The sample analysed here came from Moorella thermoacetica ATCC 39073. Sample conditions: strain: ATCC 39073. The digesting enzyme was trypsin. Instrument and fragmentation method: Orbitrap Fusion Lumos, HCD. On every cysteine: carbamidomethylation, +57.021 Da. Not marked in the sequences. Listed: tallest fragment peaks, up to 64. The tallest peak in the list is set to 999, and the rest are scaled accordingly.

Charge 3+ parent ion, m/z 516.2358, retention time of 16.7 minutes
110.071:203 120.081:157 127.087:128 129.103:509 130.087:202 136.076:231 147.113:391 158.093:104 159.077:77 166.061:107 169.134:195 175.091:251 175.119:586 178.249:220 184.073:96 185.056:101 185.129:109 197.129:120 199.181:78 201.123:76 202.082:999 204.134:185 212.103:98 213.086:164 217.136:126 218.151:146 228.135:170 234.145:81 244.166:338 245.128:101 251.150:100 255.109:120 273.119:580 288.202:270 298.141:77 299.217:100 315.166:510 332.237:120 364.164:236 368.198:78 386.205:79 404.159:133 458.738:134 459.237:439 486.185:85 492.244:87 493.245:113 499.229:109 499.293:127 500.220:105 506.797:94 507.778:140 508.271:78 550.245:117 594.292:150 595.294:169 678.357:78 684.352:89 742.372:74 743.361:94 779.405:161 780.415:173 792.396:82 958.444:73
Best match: no reliable match